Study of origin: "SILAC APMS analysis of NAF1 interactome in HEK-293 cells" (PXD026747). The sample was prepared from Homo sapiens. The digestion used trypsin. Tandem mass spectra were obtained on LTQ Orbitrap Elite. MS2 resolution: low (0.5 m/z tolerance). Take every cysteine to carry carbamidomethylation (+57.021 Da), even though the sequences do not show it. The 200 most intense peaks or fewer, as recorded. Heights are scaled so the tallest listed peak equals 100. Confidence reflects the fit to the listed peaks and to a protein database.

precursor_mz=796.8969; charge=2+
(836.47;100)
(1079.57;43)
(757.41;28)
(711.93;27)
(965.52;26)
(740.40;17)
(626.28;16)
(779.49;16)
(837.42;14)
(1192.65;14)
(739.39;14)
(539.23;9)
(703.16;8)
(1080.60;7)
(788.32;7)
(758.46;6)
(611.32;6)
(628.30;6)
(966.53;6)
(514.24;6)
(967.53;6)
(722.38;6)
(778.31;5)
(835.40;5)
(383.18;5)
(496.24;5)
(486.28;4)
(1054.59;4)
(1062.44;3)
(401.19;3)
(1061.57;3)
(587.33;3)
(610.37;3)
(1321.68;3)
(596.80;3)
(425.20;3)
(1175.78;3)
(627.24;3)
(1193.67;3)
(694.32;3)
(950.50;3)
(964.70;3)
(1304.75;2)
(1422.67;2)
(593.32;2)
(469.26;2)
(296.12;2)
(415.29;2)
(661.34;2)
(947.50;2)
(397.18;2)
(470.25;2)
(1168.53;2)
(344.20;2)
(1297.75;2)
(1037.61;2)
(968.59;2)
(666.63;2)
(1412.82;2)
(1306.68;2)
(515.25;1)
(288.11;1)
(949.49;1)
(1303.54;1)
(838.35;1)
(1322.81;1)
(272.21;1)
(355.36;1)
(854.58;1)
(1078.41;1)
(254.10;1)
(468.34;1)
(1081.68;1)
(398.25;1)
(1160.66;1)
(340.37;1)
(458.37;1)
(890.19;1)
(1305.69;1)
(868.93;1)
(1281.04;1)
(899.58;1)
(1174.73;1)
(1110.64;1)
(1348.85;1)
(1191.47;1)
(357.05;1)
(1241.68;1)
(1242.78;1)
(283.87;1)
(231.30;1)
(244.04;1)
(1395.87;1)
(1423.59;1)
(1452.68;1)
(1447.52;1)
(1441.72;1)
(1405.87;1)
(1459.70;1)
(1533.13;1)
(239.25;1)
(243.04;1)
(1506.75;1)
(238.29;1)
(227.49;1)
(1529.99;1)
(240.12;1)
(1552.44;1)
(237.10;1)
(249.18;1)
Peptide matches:
#1 AVTELNEPLSNEDR[+6.0201], 99%
PTMs: a heavy SILAC label on R14
Elemental formula: C59[13C]6H107N19O27
Mass error: +0.5 ppm
Matched intensity: 77%
Bonds covered: 11 of 13
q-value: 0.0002
Source protein: 14-3-3 protein eta (YWHAH, Q04917)
Organism: Homo sapiens
Peaks accounted for: y2 296.12, y3 425.20, y4 539.23, y5 626.28, y6 739.39, y7 836.47, y8 965.52, y9 1079.57, y10 1192.65, y10++ 596.80, y11 1321.68, y12 1422.67, y12++ 711.93, b4 401.19, b5 514.24, b6 628.30, b7 757.41, b9 967.53, b10 1054.59, y6-NH3 722.38, y9-H2O 1061.57, y9-NH3 1062.44, y11-NH3 1304.75, b4-H2O 383.18, b5-H2O 496.24, b6-H2O 610.37, b6-NH3 611.32, b7-NH3 740.40, b9-NH3 950.50, a5 486.28, b5 isotope 515.25, y5 isotope 627.24, b7 isotope 758.46, y8 isotope 966.53, b9 isotope 968.59, y9 isotope 1080.60, y10 isotope 1193.67, y11-NH3 isotope 1305.69, y11 isotope 1322.81, y12 isotope 1423.59